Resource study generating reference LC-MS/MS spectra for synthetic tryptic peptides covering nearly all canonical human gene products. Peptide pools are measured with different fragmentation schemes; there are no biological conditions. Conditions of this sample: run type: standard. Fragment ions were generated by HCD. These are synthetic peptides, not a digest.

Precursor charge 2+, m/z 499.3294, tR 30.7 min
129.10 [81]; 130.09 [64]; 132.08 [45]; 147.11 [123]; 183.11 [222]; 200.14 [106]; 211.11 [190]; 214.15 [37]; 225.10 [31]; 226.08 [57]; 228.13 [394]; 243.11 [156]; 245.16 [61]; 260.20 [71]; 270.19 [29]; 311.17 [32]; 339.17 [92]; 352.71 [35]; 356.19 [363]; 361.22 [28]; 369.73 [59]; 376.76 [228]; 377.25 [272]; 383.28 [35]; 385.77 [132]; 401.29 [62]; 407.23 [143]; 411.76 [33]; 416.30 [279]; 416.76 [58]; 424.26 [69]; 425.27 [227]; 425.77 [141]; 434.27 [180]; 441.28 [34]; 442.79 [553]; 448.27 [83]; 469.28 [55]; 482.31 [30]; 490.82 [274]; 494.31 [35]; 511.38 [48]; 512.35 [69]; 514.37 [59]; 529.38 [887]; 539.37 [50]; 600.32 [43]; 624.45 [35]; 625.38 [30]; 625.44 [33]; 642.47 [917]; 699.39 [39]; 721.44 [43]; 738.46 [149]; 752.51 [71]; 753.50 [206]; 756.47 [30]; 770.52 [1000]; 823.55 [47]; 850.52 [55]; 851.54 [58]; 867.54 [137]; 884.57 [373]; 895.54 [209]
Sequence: LNQILRIK (99%)
PTMs: none; Elemental formula: C45H84N14O11; Bonds covered: 7 of 7; Stretches of unproven order: none
Labelled peaks:
129.10 [81] y1-H2O; 130.09 [64] y1-NH3; 132.08 [45] n/a; 147.11 [123] y1; 183.11 [222] n/a; 200.14 [106] a2; 211.11 [190] b2-NH3; 214.15 [37] n/a; 225.10 [31] n/a; 226.08 [57] n/a; 228.13 [394] b2; 243.11 [156] int NQ; 245.16 [61] n/a; 260.20 [71] y2; 270.19 [29] int LR; 311.17 [32] n/a; 339.17 [92] b3-NH3; 352.71 [35] n/a; 356.19 [363] b3; 361.22 [28] b6-NH3++; 369.73 [59] b6++; 376.76 [228] n/a; 377.25 [272] y6-NH3++; 383.28 [35] int ILR; 385.77 [132] y6++; 401.29 [62] n/a; 407.23 [143] n/a; 411.76 [33] n/a; 416.30 [279] y3; 416.76 [58] n/a; 424.26 [69] n/a; 425.27 [227] n/a; 425.77 [141] n/a; 434.27 [180] y7-NH3++; 441.28 [34] a4; 442.79 [553] y7++; 448.27 [83] n/a; 469.28 [55] b4; 482.31 [30] n/a; 490.82 [274] parent-NH3++; 494.31 [35] n/a; 511.38 [48] n/a; 512.35 [69] y4-NH3; 514.37 [59] n/a; 529.38 [887] y4; 539.37 [50] n/a; 600.32 [43] n/a; 624.45 [35] n/a; 625.38 [30] n/a; 625.44 [33] y5-NH3; 642.47 [917] y5; 699.39 [39] n/a; 721.44 [43] b6-NH3; 738.46 [149] b6; 752.51 [71] n/a; 753.50 [206] y6-NH3; 756.47 [30] n/a; 770.52 [1000] y6; 823.55 [47] a7; 850.52 [55] n/a; 851.54 [58] b7; 867.54 [137] y7-NH3; 884.57 [373] y7; 895.54 [209] n/a